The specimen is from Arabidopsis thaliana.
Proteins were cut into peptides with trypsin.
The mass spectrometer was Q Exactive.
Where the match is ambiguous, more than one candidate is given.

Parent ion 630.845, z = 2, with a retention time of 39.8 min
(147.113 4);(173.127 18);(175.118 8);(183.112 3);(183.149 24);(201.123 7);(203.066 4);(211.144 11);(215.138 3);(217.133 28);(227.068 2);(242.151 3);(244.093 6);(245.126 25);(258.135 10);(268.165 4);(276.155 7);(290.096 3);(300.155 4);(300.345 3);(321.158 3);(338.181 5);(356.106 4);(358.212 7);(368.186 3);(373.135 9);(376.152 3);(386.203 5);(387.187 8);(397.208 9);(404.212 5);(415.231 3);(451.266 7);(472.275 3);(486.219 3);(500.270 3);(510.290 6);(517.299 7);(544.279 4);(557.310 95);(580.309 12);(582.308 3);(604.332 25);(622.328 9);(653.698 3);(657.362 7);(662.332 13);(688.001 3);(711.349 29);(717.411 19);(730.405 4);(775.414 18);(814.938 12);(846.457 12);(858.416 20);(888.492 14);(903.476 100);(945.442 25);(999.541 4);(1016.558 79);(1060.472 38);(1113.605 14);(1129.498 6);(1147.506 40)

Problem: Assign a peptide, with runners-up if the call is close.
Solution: FPLGEISLQEK
Match probability: 99%

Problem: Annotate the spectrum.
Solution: y1 at 147.113, internal PL-CO at 183.149, internal PL at 211.144, a2 at 217.133, internal LQ at 242.151, b2 at 245.126, internal PLG at 268.165, y2 at 276.155, internal LGE at 300.155, b3 at 358.212, y3-H2O at 386.203, y3-NH3 at 387.187, internal PLGE at 397.208, y3 at 404.212, b4 at 415.231, y4-NH3 at 500.270, internal PLGEI at 510.290, y4 at 517.299, b5 at 544.279, y10 2+ at 557.310, y5 at 604.332, precursor-NH3 2+ at 622.328, b6 at 657.362, y6 at 717.411, y7 at 846.457, y8 at 903.476, y9-NH3 at 999.541, y9 at 1016.558, y10 at 1113.605
Another precursor seems to contribute: LSDSFMELYR, charge 2, m/z 630.80; its peaks: y1 at 175.118, b2 at 201.123, y2 at 338.181, y3 at 451.266, y4 at 580.309, y5 at 711.349, y6 at 858.416, y7 at 945.442, y8 at 1060.472, y9 at 1147.506